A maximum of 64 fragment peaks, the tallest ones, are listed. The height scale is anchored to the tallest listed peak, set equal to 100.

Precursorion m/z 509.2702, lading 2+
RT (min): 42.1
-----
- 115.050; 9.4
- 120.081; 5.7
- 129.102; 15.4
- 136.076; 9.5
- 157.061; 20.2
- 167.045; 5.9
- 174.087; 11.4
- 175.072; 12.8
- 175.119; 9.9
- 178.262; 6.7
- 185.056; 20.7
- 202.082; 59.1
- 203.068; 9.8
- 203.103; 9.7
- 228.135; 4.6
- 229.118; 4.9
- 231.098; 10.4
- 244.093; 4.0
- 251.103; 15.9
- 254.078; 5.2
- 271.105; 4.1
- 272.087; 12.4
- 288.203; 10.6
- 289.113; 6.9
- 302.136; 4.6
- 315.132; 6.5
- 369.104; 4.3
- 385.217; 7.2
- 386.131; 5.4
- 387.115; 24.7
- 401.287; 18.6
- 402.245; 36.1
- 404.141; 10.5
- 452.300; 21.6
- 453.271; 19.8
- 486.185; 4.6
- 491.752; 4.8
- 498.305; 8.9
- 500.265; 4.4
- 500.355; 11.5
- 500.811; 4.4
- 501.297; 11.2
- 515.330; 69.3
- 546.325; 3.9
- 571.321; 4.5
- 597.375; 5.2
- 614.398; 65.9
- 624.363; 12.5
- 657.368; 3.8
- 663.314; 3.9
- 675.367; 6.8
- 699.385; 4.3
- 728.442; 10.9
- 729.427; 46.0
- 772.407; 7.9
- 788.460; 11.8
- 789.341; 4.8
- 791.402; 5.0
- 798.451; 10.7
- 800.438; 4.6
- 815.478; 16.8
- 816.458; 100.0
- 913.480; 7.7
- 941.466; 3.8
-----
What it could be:
  SNSDVIRQV: 99%
Theoretical neutral mass: 1016.5251 Da; Mass error: +0.8 ppm; Explained intensity: 62%; Bond coverage: 5 of 8; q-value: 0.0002; Source protein: Ubiquitin carboxyl-terminal hydrolase isozyme L5 (UCHL5, Q9Y5K5); Residues: 131-139; Organism: Homo sapiens; Neutral mass: 1016.526 Da; Residues the ladder does not order: S1-N2, R7-V9
Fragment annotation: y7 at 816.458; y4 at 515.330; y5 at 614.398; b2 at 202.082; y6 at 729.427; y3 at 402.245; b4-NH3 at 387.115; b2-NH3 at 185.056; internal SD-CO at 175.072; b3-NH3 at 272.087; a2 at 174.087; y7-H2O at 798.451; b4 at 404.141; internal SD at 203.068; y4-NH3 at 498.305; y8-NH3 at 913.480; y3-NH3 at 385.217; b3 at 289.113; b4-H2O at 386.131; y5-NH3 at 597.375; y2-NH3 at 229.118; y2-H2O at 228.135; b5-NH3 at 486.185; internal SDV at 302.136; prec-H2O^2 at 500.265; b3-H2O at 271.105

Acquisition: The sample comes from Homo sapiens. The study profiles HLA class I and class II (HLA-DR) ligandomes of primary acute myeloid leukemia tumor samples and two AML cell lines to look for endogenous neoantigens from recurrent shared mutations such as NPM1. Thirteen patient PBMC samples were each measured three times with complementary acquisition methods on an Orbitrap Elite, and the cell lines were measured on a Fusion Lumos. Undigested sample; no protease applied. The fragments were produced by HCD.